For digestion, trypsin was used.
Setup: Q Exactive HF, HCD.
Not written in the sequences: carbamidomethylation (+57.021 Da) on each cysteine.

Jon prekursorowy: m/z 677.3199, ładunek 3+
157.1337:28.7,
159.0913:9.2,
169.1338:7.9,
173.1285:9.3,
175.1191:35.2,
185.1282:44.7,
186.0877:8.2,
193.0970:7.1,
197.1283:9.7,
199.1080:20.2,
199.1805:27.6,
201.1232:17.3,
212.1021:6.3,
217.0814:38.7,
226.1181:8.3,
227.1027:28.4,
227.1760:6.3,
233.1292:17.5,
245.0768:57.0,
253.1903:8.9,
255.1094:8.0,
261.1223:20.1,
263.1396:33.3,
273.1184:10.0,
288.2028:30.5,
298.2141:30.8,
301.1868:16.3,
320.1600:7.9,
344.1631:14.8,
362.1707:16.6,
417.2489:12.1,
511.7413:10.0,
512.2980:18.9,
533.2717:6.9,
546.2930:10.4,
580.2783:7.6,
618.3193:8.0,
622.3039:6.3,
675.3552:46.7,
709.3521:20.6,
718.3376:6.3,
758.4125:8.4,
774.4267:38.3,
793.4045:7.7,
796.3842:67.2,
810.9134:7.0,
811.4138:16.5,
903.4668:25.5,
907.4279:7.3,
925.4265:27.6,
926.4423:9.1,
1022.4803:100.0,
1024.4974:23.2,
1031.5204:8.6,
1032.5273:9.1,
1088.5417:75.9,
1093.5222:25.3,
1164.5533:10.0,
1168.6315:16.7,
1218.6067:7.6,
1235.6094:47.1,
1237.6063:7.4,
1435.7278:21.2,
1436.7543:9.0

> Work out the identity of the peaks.
y1+	175.1191
a2+	217.0814
b2+	245.0768
y2+	288.2028
internal-TFA	320.1600
internal-PYT-H2O	344.1631
internal-PYT	362.1707
y3+	417.2489
y8++	511.7413
y4+	546.2930
internal-PYTFA	580.2783
y5+	709.3521
y6+	796.3842
y7+	925.4265
y8+	1022.4803
y9+	1093.5222
y10+	1164.5533

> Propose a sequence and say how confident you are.
DELPYTFAAPESYEELR - 99%

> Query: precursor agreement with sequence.
Expected m/z 677.3178; deviation +3.1 ppm.

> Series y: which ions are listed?
y1, y2, y3, y4, y5, y6, y7, y8, y9 and y10.